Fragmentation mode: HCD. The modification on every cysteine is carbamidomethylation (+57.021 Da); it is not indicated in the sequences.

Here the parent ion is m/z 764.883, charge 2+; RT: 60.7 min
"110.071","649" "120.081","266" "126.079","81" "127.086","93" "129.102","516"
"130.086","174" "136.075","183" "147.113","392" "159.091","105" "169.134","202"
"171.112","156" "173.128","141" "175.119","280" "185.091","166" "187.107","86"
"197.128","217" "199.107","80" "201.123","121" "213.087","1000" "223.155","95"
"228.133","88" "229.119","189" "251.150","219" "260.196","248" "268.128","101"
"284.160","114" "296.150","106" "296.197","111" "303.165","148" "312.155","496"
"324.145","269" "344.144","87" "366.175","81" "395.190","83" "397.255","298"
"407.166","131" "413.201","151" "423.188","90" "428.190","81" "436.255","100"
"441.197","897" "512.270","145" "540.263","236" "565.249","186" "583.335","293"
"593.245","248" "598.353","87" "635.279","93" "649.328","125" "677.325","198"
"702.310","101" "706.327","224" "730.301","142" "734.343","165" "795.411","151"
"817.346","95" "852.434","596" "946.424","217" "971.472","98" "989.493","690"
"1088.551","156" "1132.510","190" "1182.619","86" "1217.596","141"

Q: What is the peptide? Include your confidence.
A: PDVEVHGPDWHLK 0.99

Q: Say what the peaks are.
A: 213.09 b2, 441.20 b4, 989.49 y8, 110.07 imm H, 852.43 y7, 129.10 y1-H2O, 312.16 b3, 147.11 y1, 397.26 y3, 583.34 y4, 324.15 int(WH), 260.20 y2, 540.26 b5, 251.15 int(HL), 946.42 b9, 677.33 b6, 1132.51 b10, 229.12 int(VE), 130.09 y1-NH3, 185.09 a2, 734.34 b7, 1088.55 y9, 413.20 a4, 795.41 y6, 512.27 a5, 1217.60 y10, 407.17 int(HGPD), 649.33 a6, 201.12 int(VE-CO), 284.16 a3, 296.15 int(WH-CO), 159.09 imm W, 971.47 y8-H2O, 223.16 int(HL-CO), 635.28 b11++, 423.19 b4-H2O, 344.14 int(DVE), 366.18 int(EVH)

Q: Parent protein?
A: Neuroblast differentiation-associated protein AHNAK (AHNAK, Q09666), residues 1497 to 1509.

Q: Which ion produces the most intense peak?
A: The annotation at m/z 213.087 is b2, which stands for the first 2 residues (PD), charge 1+.